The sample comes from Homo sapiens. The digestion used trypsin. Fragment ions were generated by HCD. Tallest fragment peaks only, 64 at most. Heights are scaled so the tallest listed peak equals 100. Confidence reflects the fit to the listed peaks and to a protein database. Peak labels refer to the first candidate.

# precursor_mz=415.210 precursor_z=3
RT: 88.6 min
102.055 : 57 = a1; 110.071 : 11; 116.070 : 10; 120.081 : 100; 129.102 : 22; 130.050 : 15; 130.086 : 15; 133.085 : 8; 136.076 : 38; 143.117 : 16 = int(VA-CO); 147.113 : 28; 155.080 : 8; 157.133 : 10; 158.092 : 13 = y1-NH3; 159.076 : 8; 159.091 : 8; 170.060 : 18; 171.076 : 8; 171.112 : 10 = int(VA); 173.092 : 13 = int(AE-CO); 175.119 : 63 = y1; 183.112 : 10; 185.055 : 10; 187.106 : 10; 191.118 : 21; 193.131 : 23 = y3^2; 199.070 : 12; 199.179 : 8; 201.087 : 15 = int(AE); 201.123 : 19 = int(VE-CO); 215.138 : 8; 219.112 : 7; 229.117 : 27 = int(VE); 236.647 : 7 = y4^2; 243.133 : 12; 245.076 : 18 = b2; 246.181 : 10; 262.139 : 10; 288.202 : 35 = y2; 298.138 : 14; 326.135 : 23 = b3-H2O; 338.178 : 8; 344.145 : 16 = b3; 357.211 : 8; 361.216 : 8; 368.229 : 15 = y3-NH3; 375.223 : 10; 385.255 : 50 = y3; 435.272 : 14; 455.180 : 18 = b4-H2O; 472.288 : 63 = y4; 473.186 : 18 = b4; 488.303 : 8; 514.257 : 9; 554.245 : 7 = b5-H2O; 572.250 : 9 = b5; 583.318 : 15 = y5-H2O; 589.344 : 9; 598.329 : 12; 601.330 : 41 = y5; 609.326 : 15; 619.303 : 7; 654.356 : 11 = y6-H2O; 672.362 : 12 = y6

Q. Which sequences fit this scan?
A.
#1 EDVEVAESPLR [secure, 99%]

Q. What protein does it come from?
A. Nuclear pore complex protein Nup88 (NUP88, Q99567), residues 510 to 520.